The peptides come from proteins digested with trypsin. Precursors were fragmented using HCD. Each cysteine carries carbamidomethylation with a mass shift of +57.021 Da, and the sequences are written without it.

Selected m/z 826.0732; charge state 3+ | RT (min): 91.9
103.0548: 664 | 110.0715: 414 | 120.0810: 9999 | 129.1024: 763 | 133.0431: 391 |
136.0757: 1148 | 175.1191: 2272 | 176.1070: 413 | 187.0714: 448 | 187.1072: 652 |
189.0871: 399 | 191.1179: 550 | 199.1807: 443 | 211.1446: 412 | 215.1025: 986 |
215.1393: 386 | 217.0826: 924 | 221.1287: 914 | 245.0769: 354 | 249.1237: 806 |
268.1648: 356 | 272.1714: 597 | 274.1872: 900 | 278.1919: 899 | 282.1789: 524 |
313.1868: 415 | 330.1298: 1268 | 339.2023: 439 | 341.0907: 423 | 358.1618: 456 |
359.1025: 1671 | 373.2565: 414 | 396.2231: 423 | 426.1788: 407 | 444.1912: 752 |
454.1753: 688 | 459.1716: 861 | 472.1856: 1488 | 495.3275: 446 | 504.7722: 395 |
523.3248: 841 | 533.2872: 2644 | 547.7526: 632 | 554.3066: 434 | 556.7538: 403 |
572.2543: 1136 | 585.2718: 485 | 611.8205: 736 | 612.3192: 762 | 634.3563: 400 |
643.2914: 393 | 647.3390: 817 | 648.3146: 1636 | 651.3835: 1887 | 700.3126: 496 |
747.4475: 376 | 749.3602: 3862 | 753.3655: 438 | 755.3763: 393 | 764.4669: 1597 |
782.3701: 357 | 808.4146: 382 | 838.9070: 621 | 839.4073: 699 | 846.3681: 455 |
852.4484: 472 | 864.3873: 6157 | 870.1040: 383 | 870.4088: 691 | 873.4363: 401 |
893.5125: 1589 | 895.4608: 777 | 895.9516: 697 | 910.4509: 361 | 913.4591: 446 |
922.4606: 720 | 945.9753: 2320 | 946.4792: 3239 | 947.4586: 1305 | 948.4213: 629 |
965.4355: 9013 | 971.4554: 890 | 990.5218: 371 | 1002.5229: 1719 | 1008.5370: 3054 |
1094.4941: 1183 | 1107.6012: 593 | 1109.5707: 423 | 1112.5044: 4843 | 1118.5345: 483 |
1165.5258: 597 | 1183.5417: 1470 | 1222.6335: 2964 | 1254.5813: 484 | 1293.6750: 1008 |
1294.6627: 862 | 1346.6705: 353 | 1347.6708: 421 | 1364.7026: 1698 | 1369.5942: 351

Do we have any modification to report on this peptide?
None.

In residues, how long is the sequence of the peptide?
Peptide length = 23 residues.

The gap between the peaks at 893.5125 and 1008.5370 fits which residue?
The gap comes to 115.0245. The residue that fits is aspartate (D), residue mass 115.0269.

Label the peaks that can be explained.
120.0810 = F immonium, 965.4355 = y8, 864.3873 = y7, 1112.5044 = y9, 749.3602 = y6, 1008.5370 = b10, 1222.6335 = b12, 533.2872 = y4, 175.1191 = y1, 651.3835 = b7, 1364.7026 = b14, 648.3146 = y5, 764.4669 = b8, 893.5125 = b9, 1183.5417 = y10, 330.1298 = int DVD, 1094.4941 = y9-H2O, 1293.6750 = b13, 215.1025 = int DV, 217.0826 = int TD, 221.1287 = int FT-CO, 274.1872 = y2, 459.1716 = int EDVD, 523.3248 = b6, 249.1237 = int FT, 129.1024 = a2, 187.1072 = int DV-CO, 547.7526 = y9-H2O 2+, 1165.5258 = y10-H2O, 1107.6012 = b11, 1254.5813 = y11, 358.1618 = int LED, 187.0714 = int DA, 495.3275 = a6, 339.2023 = int PLQ, 396.2231 = int GPLQ, 1347.6708 = b14-NH3, 313.1868 = b4, 373.2565 = y3, 211.1446 = int PL, 556.7538 = y9 2+, 634.3563 = b7-NH3, 189.0871 = int TD-CO, 133.0431 = C(cam) immonium, 747.4475 = b8-NH3, 990.5218 = b10-H2O, 268.1648 = int GPL, 245.0769 = int ED, 1369.5942 = y12

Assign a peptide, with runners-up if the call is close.
VGVGPLQLEDVDAAFTDTDCVVR
Match probability: 99%
Competing matches: nothing close

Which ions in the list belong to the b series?
b4, b6, b7, b8, b9, b10, b11, b12, b13 and b14.

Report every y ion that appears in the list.
y1, y2, y3, y4, y5, y6, y7, y8, y9, y10, y11 and y12.

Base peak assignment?
The peak at m/z 120.0810 is assigned to F immonium, which represents the immonium ion of phenylalanine.

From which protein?
Ubiquitin carboxyl-terminal hydrolase 19 (USP19, O94966), residues 133 to 155.